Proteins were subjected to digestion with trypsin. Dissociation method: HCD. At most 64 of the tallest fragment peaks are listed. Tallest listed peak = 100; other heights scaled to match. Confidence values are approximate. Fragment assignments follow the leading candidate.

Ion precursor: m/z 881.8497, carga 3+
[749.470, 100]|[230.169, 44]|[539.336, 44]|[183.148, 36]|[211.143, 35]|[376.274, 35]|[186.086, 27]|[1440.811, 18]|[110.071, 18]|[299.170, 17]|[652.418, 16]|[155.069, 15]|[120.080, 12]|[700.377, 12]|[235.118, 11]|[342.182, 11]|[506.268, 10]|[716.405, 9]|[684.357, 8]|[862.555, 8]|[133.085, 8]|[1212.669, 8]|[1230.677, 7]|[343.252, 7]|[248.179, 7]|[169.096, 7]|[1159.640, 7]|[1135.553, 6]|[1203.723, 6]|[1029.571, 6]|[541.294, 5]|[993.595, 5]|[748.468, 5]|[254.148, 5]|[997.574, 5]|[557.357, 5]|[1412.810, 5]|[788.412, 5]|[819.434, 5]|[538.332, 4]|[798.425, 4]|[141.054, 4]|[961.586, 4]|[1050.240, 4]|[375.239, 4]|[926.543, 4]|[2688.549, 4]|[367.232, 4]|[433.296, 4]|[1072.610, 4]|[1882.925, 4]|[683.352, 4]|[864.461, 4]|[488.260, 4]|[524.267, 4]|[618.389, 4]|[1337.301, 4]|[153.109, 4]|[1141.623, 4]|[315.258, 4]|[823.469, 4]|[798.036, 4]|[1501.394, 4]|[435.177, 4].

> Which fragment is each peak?
376.274 → y1 +K[TMT6plex]
539.336 → y2 +Y
652.418 → y3 +L
749.470 → y4 +P
375.239 → y4^2+
862.555 → y5 +L
993.595 → y6 +M
1203.723 → y8 +PI
186.086 → b2 +AN
299.170 → b3 +L
541.294 → b5 +LE
1072.610 → b10
1159.640 → b11 +S
1230.677 → b12 +A
1440.811 → b14 +PL
524.267 → b5-NH3
1141.623 → b11-H2O
1212.669 → b12-H2O
1412.810 → a14
169.096 → internal AP
183.148 → internal PL-CO
211.143 → internal PL
235.118 → internal PH
342.182 → internal PIM
506.268 → internal PHLSA
110.071 → imm. H
230.169 → cleaved tag

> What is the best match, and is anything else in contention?
#1 ANLLEIAPHLSAPLPIMLPLYK[TMT6plex], 0.99